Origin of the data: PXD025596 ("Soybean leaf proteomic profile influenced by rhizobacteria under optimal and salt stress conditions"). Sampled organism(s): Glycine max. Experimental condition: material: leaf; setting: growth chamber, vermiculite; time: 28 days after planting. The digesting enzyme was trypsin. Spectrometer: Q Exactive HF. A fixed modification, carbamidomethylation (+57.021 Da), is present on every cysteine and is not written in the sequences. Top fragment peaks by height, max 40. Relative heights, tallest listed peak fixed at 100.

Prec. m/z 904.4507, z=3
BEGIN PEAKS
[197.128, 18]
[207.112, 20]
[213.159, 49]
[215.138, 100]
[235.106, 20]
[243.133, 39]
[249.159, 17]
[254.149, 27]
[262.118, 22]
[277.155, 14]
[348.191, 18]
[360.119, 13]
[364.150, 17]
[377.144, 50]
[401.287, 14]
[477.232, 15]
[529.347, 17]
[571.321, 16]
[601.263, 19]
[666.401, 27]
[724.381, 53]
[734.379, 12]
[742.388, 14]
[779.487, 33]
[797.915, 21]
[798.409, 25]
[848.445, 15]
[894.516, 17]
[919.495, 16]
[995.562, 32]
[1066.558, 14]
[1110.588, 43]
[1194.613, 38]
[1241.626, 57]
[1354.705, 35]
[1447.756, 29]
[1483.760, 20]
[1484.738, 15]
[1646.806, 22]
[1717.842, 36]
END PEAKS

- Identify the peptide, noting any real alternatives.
  1. EIFNDVYIAYELMDTDLHQIIR (confidence 0.99)

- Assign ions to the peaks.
  215.138 -> a2, 1241.626 -> y10, 377.144 -> int FND, 1110.588 -> y9, 243.133 -> b2, 1717.842 -> y14, 1354.705 -> y11, 779.487 -> y6, 995.562 -> y8, 666.401 -> y5, 1646.806 -> y13, 262.118 -> int FN, 207.112 -> int AY-CO, 235.106 -> int AY, 1483.760 -> y12, 601.263 -> b5-H2O, 348.191 -> int YIA, 529.347 -> y4, 364.150 -> int AYE, 249.159 -> int YI-CO, 894.516 -> y7, 477.232 -> int IAYE, 277.155 -> int YI, 401.287 -> y3, 742.388 -> y12(2+)

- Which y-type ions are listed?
  y3, y4, y5, y6, y7, y8, y9, y10, y11, y12, y13 and y14.

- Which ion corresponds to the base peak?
  At m/z 215.138 the ion is a2, which denotes the first 2 residues (EI), charge 1+, minus CO.

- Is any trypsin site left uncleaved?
  No.